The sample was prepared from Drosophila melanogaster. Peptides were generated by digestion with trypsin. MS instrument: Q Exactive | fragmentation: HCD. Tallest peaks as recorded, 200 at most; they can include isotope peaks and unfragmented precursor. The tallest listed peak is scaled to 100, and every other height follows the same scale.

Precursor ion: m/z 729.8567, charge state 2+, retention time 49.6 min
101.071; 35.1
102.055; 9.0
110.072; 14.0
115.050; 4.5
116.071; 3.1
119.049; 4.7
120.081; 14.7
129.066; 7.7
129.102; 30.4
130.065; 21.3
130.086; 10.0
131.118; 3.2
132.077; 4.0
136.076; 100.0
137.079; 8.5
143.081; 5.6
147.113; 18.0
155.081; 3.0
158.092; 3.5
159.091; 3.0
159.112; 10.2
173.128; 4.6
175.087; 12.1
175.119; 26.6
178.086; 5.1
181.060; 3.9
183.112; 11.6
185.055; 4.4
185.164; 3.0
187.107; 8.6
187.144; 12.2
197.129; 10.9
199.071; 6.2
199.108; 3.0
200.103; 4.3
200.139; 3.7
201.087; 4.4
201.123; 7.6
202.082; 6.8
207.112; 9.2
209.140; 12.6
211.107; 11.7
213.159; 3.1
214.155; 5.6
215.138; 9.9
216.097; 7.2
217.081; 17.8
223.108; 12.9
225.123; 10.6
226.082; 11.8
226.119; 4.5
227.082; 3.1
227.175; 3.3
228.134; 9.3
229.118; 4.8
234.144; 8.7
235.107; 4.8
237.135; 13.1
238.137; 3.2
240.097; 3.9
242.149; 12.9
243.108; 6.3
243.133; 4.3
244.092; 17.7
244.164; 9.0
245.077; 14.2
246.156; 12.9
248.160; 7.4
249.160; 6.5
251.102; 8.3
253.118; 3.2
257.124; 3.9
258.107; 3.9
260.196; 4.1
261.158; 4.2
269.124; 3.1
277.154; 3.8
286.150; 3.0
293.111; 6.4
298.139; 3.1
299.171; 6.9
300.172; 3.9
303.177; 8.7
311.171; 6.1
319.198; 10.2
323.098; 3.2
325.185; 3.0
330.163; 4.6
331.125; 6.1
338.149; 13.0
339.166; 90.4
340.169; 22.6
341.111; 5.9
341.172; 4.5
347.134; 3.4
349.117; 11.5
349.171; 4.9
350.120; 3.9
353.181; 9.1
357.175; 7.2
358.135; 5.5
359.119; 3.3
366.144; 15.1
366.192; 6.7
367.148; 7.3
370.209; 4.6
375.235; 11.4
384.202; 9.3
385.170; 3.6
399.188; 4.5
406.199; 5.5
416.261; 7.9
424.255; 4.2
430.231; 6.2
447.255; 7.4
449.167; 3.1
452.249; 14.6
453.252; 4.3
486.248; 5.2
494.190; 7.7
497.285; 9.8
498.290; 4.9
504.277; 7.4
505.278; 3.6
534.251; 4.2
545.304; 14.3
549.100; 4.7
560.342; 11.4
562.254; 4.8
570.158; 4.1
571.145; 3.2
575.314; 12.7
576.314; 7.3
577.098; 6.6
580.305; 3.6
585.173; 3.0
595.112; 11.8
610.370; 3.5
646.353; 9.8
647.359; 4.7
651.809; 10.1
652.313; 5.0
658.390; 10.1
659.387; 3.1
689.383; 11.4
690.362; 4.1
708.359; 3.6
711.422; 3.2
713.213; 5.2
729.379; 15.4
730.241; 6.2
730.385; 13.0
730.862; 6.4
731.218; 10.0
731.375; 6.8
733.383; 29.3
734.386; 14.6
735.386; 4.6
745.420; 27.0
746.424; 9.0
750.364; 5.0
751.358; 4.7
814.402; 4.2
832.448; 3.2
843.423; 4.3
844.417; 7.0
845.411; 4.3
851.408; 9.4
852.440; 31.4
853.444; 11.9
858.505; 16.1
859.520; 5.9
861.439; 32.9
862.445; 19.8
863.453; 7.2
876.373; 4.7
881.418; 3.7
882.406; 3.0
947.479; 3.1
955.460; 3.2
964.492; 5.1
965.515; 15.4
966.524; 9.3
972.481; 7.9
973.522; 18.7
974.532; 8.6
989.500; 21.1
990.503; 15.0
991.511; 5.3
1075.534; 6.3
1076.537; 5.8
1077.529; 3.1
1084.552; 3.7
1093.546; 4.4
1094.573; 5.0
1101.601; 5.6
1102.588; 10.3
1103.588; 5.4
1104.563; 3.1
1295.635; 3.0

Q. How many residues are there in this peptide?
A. The peptide is 12 residues long.

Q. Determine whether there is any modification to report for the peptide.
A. No reportable modification.

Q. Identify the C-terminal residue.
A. Lysine, i.e. K.

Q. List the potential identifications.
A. YSNELYELQATK, 0.99

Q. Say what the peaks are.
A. {"101.071": "imm. Q", "102.055": "imm. E", "129.102": "y1-H2O", "130.086": "y1-NH3", "136.076": "imm. Y", "137.079": "imm. Y isotope", "147.113": "y1", "223.108": "a2", "248.160": "y2", "251.102": "b2", "319.198": "y3", "331.125": "internal SNE", "339.166": "internal NEL-H2O", "340.169": "internal NEL-H2O isotope", "341.172": "internal NEL-H2O 2nd isotope", "347.134": "b3-H2O", "357.175": "internal NEL", "406.199": "internal ELY", "430.231": "y4-NH3", "447.255": "y4", "494.190": "b4", "560.342": "y5", "689.383": "y6", "852.440": "y7", "853.444": "y7 isotope", "1094.573": "y9", "1295.635": "y11"}

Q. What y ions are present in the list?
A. y1, y2, y3, y4, y5, y6, y7, y9 and y11.

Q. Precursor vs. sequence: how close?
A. m/z calculated: 729.8592. Resulting error: -3.4 ppm.

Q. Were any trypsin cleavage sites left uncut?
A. It has none.